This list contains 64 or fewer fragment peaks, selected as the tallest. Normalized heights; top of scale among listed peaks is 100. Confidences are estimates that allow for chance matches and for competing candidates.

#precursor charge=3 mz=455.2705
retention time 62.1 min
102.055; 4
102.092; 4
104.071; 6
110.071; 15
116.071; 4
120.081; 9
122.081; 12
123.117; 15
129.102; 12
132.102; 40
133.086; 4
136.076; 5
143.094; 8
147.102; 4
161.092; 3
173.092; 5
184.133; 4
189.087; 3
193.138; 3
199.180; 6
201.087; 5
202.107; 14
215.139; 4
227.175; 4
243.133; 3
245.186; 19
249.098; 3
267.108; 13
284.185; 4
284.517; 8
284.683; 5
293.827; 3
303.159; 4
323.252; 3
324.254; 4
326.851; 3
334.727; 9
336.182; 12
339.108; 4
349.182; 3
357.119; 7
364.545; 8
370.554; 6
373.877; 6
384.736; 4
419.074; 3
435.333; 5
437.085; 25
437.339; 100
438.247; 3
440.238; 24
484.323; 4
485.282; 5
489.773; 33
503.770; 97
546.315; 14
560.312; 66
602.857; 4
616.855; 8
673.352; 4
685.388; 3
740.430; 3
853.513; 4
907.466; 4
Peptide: HEHRLPHVLLL (prob. 99%)
Mods: none
Chemical formula: C63H102N20O14
Error: +0.9 ppm
Intensity explained: 38%
Bonds covered: 6 of 10
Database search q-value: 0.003
Protein: Cleavage and polyadenylation specificity factor subunit 5 (NUDT21, O43809)
Taxon: Homo sapiens
Precursor neutral mass: 1362.790 Da
Order not shown by the fragments: H1-E2, H3-L5, P6-H7
Peak identities: 102.055 [immonium E] | 110.071 [immonium H] | 132.102 [y1] | 227.175 [y2-18] | 245.186 [y2] | 249.098 [b2-18] | 267.108 [b2] | 503.770 [b8(2+)] | 560.312 [b9(2+)] | 616.855 [b10(2+)] | 673.352 [b5] | 907.466 [b7]

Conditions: The sample material stems from Homo sapiens. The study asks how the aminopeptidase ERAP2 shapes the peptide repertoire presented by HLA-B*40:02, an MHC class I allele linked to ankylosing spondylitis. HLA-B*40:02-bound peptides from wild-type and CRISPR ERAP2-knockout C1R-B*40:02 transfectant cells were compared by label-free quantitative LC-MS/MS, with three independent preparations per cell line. Sample details: strain: HMy2.C1R transfected with HLA-B*40:02; material: B lymphoblastoid cells; extract: HLA class I-bound peptides (W6/32 immunoaffinity, acid elution). The samples were not digested with a protease. Spectra from Q Exactive, fragmentation method HCD.